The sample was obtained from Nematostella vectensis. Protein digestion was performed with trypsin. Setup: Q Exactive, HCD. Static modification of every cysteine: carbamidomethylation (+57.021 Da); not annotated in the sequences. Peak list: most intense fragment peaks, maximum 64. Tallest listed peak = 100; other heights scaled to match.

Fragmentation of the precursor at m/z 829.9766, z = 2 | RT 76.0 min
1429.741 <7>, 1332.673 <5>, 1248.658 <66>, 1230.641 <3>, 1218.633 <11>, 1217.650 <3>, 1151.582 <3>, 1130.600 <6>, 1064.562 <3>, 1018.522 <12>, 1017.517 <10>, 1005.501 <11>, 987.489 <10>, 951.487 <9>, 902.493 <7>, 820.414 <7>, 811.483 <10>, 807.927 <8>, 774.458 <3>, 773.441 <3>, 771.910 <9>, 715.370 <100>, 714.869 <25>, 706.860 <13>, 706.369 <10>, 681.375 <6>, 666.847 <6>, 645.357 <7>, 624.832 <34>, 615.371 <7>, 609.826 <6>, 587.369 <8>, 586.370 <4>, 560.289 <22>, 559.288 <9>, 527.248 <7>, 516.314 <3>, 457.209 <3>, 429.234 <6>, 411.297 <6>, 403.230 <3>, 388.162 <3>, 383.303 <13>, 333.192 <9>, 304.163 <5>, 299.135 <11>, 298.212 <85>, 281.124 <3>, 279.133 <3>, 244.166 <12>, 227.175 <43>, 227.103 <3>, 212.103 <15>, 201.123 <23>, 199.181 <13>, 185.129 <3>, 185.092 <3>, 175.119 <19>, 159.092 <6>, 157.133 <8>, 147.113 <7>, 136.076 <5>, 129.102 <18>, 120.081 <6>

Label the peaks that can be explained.
147.11 (y1+ +K); 244.17 (y2+ +P); 951.49 (y9+); 1248.66 (y12+ +PSI); 624.83 (y12++); 681.38 (y13++ +I); 773.44 (y15++ +LA); 227.18 (b2+ +IL); 298.21 (b3+ +A); 411.30 (b4+ +I); 129.10 (y1-H2O+); 1230.64 (y12-H2O+); 199.18 (a2+); 383.30 (a4+); 136.08 (imm. Y)

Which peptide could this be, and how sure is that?
ILAIPSIGTGSNKYPK, probability 99%

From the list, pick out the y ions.
y1, y2, y9, y12, y13 and y15.